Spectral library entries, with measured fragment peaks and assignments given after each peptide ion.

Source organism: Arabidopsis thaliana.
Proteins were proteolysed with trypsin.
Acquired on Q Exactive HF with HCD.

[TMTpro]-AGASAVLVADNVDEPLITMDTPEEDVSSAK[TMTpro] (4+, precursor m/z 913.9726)
2250.162/39
1943.382/40
1713.838/55 [y13]
1618.891/41
1616.864/59 [b14]
1484.763/39
1366.723/71
1274.724/45 [b11 M+1]
1273.722/43 [b11]
1266.683/148
1265.656/244 [y9]
1261.669/49
1159.682/97
1148.591/108
1044.650/63 [b9]
1039.574/62 [y7]
1001.511/98
973.598/332 [b8]
945.610/41 [a8]
910.523/139 [y6]
888.423/107
874.530/568 [b7]
873.530/40
861.503/67
846.541/37
796.502/40
795.485/168 [y5]
772.391/40
761.446/999 [b6]
733.452/49 [a6]
696.419/806 [y4]
695.416/42
687.393/179
686.889/161
678.403/49 [y4-H2O]
671.343/91 [int(PLITMD)]
662.377/701 [b5]
644.371/47 [b5-H2O]
633.329/91 [y9++]
609.388/412 [y3]
591.340/98 [b4]
590.193/69
573.329/92 [b4-H2O]
573.219/65
572.219/48
570.239/48 [int(PEEDV)]
564.402/44
550.384/38
548.371/59
542.243/49
522.357/418 [y2]
515.207/52
504.309/77 [b3]
487.302/238
477.110/48
471.172/318 [int(PEED)]
455.211/70 [int(DEPL)]
451.319/876 [y1]
450.314/51
449.168/42 [int(TMDT)]
437.769/441
434.151/37
433.269/52 [b2]
431.236/80
425.274/86 [int(PLIT)]
409.207/40
407.263/100
400.181/121 [int(VADN)]
388.288/37
386.101/72
381.226/682
380.725/36
376.250/87 [b1]
356.145/138 [int(PEE)]
355.160/55
348.122/72 [int(TMD)]
342.130/79 [int(DEP)]
331.693/157
329.145/74 [int(DNV)]
324.228/67 [int(PLI)]
322.687/105
305.213/63 [cleaved tag]
301.777/137
301.113/38 [int(ADN)]
248.058/87
245.077/101 [int(DE)]
230.170/91
230.077/71 [int(DN)]
227.103/220 [int(EP)]
217.081/66 [int(DT)]
213.159/46 [int(VL)]
211.144/295 [int(PL)]
205.100/43
199.107/127 [int(TP)]
187.107/37 [int(VS)]
185.165/73 [int(VL-CO)]
183.149/184 [int(PL-CO)]
159.091/46
136.076/44
104.053/42 [immonium M]
Assignment confidence: secure

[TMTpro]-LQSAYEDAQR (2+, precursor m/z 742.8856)
1385.243/50
1358.648/61
1331.681/194
1329.646/820
1328.641/661
1327.640/424
1326.667/275
1325.634/341
1324.662/183
1312.652/178
1311.637/103
1310.646/77 [b9]
1309.654/53
1307.641/69
1269.643/57
1255.621/95
1180.566/82
1111.576/140 [b7]
1067.491/127 [y9]
1050.463/90 [y9-NH3]
1016.542/102
996.553/47
962.563/129
956.541/47
939.425/98 [y8]
867.496/80 [b5]
849.462/247
804.536/53
750.394/507
704.429/150 [b4]
694.407/63
633.387/103 [b3]
579.378/118
558.297/83
546.355/144 [b2]
531.325/81
507.308/72
489.242/210 [y4]
451.319/331
418.299/278 [b1]
406.261/67
390.302/153 [a1]
388.287/117
375.701/44
374.214/999 [y3]
357.187/69 [y3-NH3]
341.107/52
305.214/281 [cleaved tag]
303.177/54 [y2]
301.773/136
293.113/54
269.124/48
234.456/44
232.178/80
230.170/427
224.103/44
221.128/52
219.467/200
219.455/85
219.429/47
175.488/42
175.119/671 [y1]
163.988/40
159.537/46
158.092/96 [y1-NH3]
153.791/42
140.069/41
136.076/212 [immonium Y]
118.098/40
115.087/47
112.087/62 [immonium R-NH3]
110.071/43
106.513/40
105.351/43
101.071/112 [immonium Q]
Assignment confidence: secure

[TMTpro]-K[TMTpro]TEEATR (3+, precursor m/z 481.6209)
1163.639/76
1160.635/94
1158.625/94
1156.621/84
1153.605/47
1151.607/39
1134.638/423
1134.480/37
1132.641/605
1132.482/47
1130.630/426
1130.472/37
1128.625/366
1126.622/141
1124.604/172
1122.609/167
1115.615/118
1114.616/85
1113.613/76
1111.604/76
1110.601/57
1109.599/41
1106.585/44
1105.580/41
1088.606/38
1058.590/69
1056.579/53
834.331/35
809.430/258
808.447/243
806.462/327
806.333/422
805.454/136
805.331/326
804.433/142
804.327/235
803.438/76
802.438/59
802.309/125
801.311/82
791.420/37
789.434/47
789.304/51
788.299/43
735.392/39
706.337/101 [y6]
657.365/54
644.368/999
643.866/708
643.364/571
642.863/339
642.360/337
641.860/219
635.857/98
635.358/97
634.857/59
634.351/56
621.852/39
607.345/103
605.290/36 [y5]
584.347/112 [b5++]
570.356/47
569.827/33
548.829/223 [b4++]
534.832/69
533.302/50
532.342/84
521.261/41
484.308/83 [b3++]
476.246/216 [y4]
451.320/59
449.776/85
433.272/40
420.241/38
419.786/33 [b2++]
413.213/62
404.283/85
388.288/44
376.252/56
351.194/138
347.204/286 [y3]
323.225/50
305.214/114 [cleaved tag]
276.167/45 [y2]
272.172/60
259.140/87 [y2-NH3]
255.146/88
232.177/54
230.170/279
219.774/36
212.021/49
210.025/55
175.119/771 [y1]
158.093/188 [y1-NH3]
157.109/34 [y1-H2O]
116.071/98
115.087/92
113.071/34
112.087/201 [immonium R-NH3]
110.072/93
Assignment confidence: secure

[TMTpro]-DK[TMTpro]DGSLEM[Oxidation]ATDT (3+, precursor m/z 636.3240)
1198.631/62
1197.627/34
1196.649/29
1116.631/36
1115.619/32
1114.619/31
1049.578/29
891.432/182
852.497/45
832.455/54
831.453/36
794.380/40
786.420/34 [b9++]
754.418/38
750.897/155 [b8++]
718.898/197
677.379/999 [b7++]
676.879/136
668.371/34 [b7-H2O++]
663.381/136
662.416/39
619.374/261
618.338/190
612.858/548 [b6++]
612.358/87
608.359/463
606.342/67
603.852/163 [b6-H2O++]
600.331/33
598.861/272
598.358/38
592.398/653
592.325/295
590.349/58
589.853/28
574.390/193
574.311/76
564.405/154
564.331/76
556.316/724 [b5++]
555.815/115
548.340/37
548.293/34
547.310/215 [b5-H2O++]
542.318/101
535.305/825
530.961/43
517.295/145
512.801/137 [b4++]
508.342/73
507.309/77
505.292/42
493.947/44
491.279/102
484.289/237 [b3++]
463.284/33
451.320/323
450.319/50
434.257/415
426.775/37 [b2++]
420.242/112 [b1]
406.263/82
389.166/28 [y4-H2O]
388.288/109
376.251/29
353.145/29
318.130/117 [y3-H2O]
305.215/276 [cleaved tag]
302.116/37
300.119/31
277.085/83
276.102/226
270.109/47
259.075/91
256.130/29
248.194/30
238.119/30
235.093/139 [y2]
232.177/117
230.171/492
219.080/94
217.082/499 [y2-H2O]
213.087/80
199.072/51
195.077/43
191.085/52
189.087/85
187.108/30
183.149/31
179.049/78
175.119/118
173.150/36
173.092/72
171.077/76
155.082/92
145.097/40
136.076/103
120.066/162 [y1]
110.072/73
102.056/181 [y1-H2O]
Assignment confidence: secure